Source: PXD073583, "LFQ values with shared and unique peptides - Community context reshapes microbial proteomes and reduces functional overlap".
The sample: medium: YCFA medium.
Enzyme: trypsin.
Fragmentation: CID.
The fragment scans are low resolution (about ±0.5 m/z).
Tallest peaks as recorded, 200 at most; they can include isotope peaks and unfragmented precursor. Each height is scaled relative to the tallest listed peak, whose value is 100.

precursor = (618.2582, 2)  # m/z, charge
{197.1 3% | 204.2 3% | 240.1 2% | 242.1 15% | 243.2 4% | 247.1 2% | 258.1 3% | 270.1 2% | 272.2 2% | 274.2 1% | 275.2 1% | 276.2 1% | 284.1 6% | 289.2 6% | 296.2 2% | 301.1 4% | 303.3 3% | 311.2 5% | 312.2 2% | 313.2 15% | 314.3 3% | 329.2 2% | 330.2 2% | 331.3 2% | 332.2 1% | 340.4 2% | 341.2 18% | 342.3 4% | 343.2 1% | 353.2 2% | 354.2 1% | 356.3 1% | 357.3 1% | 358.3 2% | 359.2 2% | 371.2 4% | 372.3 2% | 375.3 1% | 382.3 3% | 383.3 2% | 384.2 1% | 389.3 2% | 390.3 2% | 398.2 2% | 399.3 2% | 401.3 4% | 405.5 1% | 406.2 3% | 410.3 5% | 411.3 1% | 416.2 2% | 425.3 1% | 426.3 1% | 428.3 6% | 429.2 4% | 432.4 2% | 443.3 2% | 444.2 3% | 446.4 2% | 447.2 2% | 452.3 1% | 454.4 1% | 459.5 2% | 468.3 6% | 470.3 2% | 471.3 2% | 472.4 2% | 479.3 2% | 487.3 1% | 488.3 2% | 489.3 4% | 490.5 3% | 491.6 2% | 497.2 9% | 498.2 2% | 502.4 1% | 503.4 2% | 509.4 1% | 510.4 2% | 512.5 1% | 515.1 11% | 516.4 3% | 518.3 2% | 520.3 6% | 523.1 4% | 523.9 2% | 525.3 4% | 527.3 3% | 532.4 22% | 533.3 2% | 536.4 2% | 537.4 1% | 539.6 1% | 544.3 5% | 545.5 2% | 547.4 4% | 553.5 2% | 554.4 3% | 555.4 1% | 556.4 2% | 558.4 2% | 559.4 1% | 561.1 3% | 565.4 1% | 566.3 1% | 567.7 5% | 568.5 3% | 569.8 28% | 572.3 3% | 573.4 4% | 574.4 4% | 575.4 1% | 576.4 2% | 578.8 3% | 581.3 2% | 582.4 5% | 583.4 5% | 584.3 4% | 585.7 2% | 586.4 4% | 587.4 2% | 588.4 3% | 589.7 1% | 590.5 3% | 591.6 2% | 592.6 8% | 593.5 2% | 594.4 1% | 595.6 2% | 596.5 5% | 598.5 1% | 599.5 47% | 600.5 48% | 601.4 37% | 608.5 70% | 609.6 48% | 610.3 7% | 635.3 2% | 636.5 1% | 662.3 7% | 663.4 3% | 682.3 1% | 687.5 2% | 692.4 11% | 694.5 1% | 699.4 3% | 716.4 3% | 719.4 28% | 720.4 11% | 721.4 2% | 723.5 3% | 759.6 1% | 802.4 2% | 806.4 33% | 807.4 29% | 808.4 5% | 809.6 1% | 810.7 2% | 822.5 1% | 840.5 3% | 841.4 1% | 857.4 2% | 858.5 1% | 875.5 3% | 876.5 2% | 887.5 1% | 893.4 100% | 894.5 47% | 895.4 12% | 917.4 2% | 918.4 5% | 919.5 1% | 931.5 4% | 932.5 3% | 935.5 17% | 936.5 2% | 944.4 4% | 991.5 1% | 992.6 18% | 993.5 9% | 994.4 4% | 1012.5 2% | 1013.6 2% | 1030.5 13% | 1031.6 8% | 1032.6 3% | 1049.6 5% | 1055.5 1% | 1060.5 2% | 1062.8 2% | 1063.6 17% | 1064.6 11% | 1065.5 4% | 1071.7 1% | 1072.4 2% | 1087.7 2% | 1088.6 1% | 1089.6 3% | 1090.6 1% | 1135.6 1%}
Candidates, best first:
#1 WNQDGDNMQK	very high
Modifications: none
Formula: C50H74N16O19S
Mass error: -1.5 ppm
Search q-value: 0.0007
Source protein: Putative multiple sugar transport system substrate-binding protein (SAMN02745229_00831, A0A1M5V1I0)
Species: Butyrivibrio fibrisolvens
Neutral mass: 1234.502 Da
Order taken from the database: W1-N2, Q3-D4, M8-Q9
Ion assignments: b_2-NH3 284.1, b_2 301.1, a_3 401.3, y_3 406.2, y_4 520.3, b_4-NH3 527.3, b_4 544.3, y_5 635.3, y_6 692.4, b_6-NH3 699.4, b_6 716.4, y_8-H2O 917.4, y_8 935.5, y_8 iso1 936.5, b_8-NH3 944.4, b_9-NH3 1072.4, b_9 1089.6, b_9 iso1 1090.6